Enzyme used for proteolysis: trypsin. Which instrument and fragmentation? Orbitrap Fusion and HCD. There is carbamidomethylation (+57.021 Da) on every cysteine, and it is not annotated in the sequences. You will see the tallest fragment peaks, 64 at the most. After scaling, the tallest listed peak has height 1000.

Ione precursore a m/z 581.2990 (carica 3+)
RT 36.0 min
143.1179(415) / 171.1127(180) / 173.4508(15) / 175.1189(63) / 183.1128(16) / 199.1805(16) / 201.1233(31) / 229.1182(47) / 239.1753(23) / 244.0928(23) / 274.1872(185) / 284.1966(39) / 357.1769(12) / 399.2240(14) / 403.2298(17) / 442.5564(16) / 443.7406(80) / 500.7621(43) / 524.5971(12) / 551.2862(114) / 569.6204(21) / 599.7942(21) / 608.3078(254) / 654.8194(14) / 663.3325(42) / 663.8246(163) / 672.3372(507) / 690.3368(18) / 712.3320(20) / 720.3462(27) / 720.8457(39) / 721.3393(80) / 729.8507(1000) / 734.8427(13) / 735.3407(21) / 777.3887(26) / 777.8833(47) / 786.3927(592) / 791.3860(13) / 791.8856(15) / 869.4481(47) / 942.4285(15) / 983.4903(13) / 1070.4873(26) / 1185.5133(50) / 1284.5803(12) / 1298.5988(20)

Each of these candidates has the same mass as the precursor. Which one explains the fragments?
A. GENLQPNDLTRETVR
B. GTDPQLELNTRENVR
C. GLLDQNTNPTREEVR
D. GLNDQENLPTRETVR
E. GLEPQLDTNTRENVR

Pick C, GLLDQNTNPTREEVR. Match counts for b and y ions: 3 for A, 3 for B, 13 for C, 5 for D and 5 for E.

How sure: 0.99
Peak labels:
y1 +R 175.1189
y2 +V 274.1872
y3 +E 403.2298
y7++ 443.7406
y8++ +N 500.7621
y9++ +T 551.2862
y10++ +N 608.3078
y11++ +Q 672.3372
y12++ +D 729.8507
y13++ +L 786.3927
y13+++ 524.5971
b2 +GL 171.1127
b3 +L 284.1966
b4 +D 399.2240
y7-NH3 869.4481
y8-NH3 983.4903
y10-NH3++ 599.7942
y11-H2O++ 663.3325
y11-NH3++ 663.8246
y12-H2O++ 720.8457
y12-NH3++ 721.3393
y13-H2O++ 777.3887
y13-NH3++ 777.8833
a2 143.1179
internal-LD-CO 201.1233
internal-LD 229.1182
internal-DQ 244.0928
internal-LDQ 357.1769